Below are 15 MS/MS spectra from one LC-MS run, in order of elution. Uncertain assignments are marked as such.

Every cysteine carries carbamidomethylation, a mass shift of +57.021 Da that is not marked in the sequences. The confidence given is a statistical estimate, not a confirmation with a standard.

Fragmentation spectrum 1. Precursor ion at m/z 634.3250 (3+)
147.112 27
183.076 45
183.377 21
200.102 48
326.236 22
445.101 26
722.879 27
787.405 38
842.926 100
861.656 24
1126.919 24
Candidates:
1) AQQEAVQKEQEEVEKK (strong)
Theoretical neutral mass: 1899.9538 Da; Precursor mass error: -0.3 ppm; Explained intensity: 71%; Protein match: Cilia- and flagella-associated protein 45 (TRIADDRAFT_20353, B3RIK3); Observed mass: 1899.953 Da
Peak annotations: y1 at 147.112; b2-NH3 at 183.076; b2 at 200.102; y12(2+) at 722.879; y13(2+) at 787.405; y14-NH3(2+) at 842.926

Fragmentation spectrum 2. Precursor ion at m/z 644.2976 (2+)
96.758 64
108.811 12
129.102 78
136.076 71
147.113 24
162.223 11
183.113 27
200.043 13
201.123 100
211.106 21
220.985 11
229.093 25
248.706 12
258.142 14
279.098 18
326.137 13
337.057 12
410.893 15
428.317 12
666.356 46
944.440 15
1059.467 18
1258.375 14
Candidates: unidentified
Observed mass: 1286.581 Da

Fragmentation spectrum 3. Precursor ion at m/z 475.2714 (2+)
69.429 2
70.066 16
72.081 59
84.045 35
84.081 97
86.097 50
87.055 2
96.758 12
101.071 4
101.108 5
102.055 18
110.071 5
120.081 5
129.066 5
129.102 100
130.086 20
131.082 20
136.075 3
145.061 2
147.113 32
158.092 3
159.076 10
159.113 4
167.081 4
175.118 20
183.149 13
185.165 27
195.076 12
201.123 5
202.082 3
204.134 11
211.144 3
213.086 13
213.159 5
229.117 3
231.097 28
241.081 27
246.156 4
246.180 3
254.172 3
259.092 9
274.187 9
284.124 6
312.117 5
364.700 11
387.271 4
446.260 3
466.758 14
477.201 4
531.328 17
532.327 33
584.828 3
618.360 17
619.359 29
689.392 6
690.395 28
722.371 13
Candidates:
1) KVFEEAVK (moderate)
Observed mass: 948.528 Da
Peak annotations: immonium V at 72.081; immonium E-H2O at 84.045; immonium K-NH3 at 84.081; a1 at 101.108; immonium E at 102.055; immonium F at 120.081; y1-H2O at 129.102; y1-NH3 at 130.086; y1 at 147.113; b2-NH3 at 211.144; y2 at 246.180; y4 at 446.260; precursor-NH3(2+) at 466.758; y6 at 722.371
Another precursor seems to contribute: EEASGSLVR/2 at m/z 474.24, with y1 at 175.118; b2 at 259.092; y2 at 274.187; y3 at 387.271; y5 at 531.328; y6 at 618.360; y7 at 689.392

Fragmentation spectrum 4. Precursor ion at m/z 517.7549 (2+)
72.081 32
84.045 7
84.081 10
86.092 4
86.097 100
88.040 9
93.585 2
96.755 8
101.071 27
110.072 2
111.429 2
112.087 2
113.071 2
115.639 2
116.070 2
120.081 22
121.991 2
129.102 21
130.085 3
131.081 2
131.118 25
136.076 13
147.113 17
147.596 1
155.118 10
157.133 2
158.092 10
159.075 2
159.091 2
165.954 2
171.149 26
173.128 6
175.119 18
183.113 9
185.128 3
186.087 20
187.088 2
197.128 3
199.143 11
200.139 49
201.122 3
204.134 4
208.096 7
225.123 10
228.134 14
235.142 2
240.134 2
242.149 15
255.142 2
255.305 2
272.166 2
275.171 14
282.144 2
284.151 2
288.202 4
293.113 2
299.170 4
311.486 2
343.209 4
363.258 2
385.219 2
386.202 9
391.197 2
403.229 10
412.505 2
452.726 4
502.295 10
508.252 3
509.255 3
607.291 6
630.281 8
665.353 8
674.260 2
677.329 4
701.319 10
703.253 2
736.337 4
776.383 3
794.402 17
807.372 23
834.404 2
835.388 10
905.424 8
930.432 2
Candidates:
1) NIAEGNNFR (weak)
Observed mass: 1033.495 Da
Peak annotations: immonium E-H2O at 84.045; immonium L/I at 86.097; immonium R-NH3 at 112.087; immonium F at 120.081; y1-NH3 at 158.092; y1 at 175.119; a2 at 200.139; b2 at 228.134; b3-NH3 at 282.144; b3 at 299.170; y5 at 607.291; y6 at 736.337; y7 at 807.372
Another precursor seems to contribute: LQEYVQAGK/2 at m/z 518.28, with y1 at 147.113; y2 at 204.134; b2 at 242.149; y3 at 275.171; y4 at 403.229; y5 at 502.295; y7 at 794.402

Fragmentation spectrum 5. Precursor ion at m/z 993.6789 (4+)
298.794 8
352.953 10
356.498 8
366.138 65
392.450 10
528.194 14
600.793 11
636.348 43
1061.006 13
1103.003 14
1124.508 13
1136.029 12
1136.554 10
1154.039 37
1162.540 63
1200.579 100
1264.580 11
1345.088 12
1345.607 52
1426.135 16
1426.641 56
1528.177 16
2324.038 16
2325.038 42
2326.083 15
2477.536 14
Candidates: no reliable match
Observed mass: 3970.686 Da

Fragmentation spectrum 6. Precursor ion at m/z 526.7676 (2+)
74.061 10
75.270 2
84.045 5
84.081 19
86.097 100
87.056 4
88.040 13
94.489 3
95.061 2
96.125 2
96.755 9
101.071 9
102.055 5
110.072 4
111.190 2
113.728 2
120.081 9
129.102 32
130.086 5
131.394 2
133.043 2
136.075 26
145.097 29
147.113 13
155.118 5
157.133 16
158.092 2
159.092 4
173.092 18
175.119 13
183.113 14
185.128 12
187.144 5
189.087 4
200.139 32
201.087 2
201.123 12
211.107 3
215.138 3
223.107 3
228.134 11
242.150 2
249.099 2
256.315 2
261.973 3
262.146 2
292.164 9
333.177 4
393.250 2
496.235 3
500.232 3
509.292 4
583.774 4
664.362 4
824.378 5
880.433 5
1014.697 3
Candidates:
1) TASEAEAFVK (weak)
Observed mass: 1051.521 Da
Peak annotations: a1 at 74.061; immonium E-H2O at 84.045; immonium K-NH3 at 84.081; immonium E at 102.055; immonium F at 120.081; y1-H2O at 129.102; y1-NH3 at 130.086; a2 at 145.097; y1 at 147.113; b2 at 173.092; y3 at 393.250; y6 at 664.362; y8 at 880.433

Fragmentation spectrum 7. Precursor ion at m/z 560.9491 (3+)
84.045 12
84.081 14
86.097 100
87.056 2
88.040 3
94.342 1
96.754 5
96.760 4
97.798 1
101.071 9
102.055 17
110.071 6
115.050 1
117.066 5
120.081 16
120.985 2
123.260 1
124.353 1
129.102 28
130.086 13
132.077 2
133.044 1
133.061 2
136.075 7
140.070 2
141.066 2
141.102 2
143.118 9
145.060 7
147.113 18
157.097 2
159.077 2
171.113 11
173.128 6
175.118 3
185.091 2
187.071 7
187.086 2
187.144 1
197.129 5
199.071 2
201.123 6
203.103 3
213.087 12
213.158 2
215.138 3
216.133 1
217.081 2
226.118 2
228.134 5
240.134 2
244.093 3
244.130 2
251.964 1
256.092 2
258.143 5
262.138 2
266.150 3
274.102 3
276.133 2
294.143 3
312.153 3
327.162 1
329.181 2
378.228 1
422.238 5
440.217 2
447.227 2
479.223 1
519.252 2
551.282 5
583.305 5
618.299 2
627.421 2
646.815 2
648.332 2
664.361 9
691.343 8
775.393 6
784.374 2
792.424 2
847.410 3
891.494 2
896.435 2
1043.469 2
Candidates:
1) LGESEGVLTKEEFDK (strong)
Theoretical neutral mass: 1679.8254 Da; Precursor mass error: +0.0 ppm; Explained intensity: 64%; Protein match: PX domain-containing protein (TRIADDRAFT_57104, B3S0M6); Observed mass: 1679.825 Da
Peak annotations: immonium E-H2O at 84.045; immonium K-NH3 at 84.081; immonium L/I at 86.097; immonium D at 88.040; immonium E at 102.055; immonium F at 120.081; y1-H2O at 129.102; y1-NH3 at 130.086; a2 at 143.118; y1 at 147.113; int GV at 157.097; int GE-CO at 159.077; b2 at 171.113; int GE at 187.071; int LT-CO at 187.144; int LT-H2O at 197.129; int ES-H2O at 199.071; int VL at 213.158; int LT at 215.138; int ES at 217.081; int KE-H2O at 240.134; y2-H2O at 244.130; int GES-H2O at 256.092; int KE at 258.143; y2 at 262.138; int GES at 274.102; y10(2+) at 583.305; y12(2+) at 691.343; y14(2+) at 784.374; y7 at 896.435

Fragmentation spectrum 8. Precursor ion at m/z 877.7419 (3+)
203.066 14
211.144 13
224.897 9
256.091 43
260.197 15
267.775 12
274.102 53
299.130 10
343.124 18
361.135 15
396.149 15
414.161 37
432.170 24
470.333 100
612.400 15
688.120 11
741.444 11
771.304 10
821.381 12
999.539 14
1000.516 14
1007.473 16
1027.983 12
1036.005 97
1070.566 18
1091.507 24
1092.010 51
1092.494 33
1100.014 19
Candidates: no confident match
Observed mass: 2630.204 Da

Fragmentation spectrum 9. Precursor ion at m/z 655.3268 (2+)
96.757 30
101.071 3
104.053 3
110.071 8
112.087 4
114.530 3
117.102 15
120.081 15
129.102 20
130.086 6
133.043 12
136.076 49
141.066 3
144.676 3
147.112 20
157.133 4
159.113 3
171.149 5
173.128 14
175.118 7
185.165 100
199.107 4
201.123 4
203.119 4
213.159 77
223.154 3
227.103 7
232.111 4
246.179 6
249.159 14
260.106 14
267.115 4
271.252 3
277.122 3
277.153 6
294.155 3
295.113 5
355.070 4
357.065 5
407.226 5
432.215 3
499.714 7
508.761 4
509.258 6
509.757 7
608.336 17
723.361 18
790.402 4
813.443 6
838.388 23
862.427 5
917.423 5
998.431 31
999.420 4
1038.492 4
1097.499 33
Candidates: unassigned
Observed mass: 1308.639 Da

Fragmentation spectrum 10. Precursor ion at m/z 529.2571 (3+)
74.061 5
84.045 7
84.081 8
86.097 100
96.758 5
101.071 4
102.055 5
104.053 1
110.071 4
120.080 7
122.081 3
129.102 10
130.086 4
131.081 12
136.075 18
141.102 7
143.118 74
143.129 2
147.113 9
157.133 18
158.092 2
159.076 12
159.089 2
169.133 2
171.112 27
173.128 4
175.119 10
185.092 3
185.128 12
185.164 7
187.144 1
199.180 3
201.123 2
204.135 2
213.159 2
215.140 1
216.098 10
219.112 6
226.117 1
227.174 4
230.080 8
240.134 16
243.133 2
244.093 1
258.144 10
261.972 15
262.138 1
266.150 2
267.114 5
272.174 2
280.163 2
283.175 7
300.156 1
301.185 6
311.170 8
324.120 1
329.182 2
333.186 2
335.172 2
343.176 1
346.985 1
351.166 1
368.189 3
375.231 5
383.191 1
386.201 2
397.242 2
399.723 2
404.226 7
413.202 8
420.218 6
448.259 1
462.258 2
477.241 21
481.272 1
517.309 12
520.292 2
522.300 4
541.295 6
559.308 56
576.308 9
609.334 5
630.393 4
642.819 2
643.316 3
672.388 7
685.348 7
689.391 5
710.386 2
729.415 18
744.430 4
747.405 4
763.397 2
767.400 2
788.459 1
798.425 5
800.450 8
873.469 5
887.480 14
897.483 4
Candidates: unassigned
Observed mass: 1584.749 Da
Several fragments fit a peptide of similar m/z: GLSAGIPSLDK/2 at m/z 529.30, with y1 at 147.113; b2 at 171.112; b3 at 258.144; y2 at 262.138; b4 at 329.182; b5 at 386.201; y4 at 462.258; y5 at 559.308; y6 at 672.388; y7 at 729.415; y8 at 800.450; y9 at 887.480

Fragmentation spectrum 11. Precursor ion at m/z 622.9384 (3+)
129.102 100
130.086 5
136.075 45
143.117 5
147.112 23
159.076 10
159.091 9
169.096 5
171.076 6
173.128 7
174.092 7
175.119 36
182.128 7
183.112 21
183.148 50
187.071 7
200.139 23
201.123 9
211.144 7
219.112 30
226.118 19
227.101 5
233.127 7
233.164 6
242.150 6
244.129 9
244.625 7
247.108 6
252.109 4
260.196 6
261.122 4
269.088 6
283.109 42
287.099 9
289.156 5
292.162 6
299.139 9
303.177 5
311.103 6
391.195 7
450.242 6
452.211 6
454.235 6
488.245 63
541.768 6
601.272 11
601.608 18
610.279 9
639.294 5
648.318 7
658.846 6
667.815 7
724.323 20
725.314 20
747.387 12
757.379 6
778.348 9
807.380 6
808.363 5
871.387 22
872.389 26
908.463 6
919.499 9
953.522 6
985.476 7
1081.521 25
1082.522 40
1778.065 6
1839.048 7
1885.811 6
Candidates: none found
Observed mass: 1865.793 Da

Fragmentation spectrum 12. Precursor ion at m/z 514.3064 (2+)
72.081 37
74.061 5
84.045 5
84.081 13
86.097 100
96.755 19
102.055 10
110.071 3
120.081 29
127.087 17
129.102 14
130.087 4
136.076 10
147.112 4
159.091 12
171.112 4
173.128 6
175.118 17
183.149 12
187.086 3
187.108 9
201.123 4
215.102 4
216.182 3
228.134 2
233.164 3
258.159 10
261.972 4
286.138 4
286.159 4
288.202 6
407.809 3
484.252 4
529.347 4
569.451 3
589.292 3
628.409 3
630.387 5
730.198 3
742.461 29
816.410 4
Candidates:
1) VWNVQLIR (moderate)
Observed mass: 1026.598 Da
Peak annotations: immonium V at 72.081; immonium Q-NH3 at 84.045; immonium L/I at 86.097; immonium W at 159.091; y1 at 175.118; int VQ at 228.134; a2 at 258.159; b2 at 286.159; y2 at 288.202; y4 at 529.347; y5 at 628.409; y6 at 742.461

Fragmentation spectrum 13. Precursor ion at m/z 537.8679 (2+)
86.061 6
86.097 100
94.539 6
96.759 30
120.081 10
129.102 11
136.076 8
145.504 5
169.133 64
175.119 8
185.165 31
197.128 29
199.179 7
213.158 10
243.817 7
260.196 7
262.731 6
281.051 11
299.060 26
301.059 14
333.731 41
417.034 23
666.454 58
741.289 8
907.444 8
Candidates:
1) VLPVPPLVLK (weak)
Observed mass: 1073.721 Da
Peak annotations: immonium L/I at 86.097; y1-H2O at 129.102; int PV-CO at 169.133; a2 at 185.165; int PV at 197.128; b2 at 213.158; y2 at 260.196; y6(2+) at 333.731; y6 at 666.454

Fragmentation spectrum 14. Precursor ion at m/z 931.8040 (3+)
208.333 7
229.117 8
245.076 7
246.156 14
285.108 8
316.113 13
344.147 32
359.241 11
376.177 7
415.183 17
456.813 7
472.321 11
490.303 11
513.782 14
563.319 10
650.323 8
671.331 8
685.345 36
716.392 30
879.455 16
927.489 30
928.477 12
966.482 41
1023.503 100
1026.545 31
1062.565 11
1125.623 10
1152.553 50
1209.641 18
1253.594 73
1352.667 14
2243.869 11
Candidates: none found
Observed mass: 2792.390 Da

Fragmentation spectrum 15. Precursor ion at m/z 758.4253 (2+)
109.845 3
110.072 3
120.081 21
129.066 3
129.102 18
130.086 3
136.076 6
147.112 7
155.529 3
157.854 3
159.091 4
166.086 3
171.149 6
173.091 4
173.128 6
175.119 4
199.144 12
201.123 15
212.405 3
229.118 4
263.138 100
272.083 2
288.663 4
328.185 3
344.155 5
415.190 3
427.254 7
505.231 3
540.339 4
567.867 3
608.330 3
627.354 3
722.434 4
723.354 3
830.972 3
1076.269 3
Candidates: none found
Observed mass: 1514.836 Da

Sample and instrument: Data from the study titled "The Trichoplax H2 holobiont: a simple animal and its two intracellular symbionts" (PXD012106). Sample source (organism): Trichoplax sp. H2. The proteins were cleaved with trypsin. The fragmentation method was HCD, and the measurements were made on Q Exactive.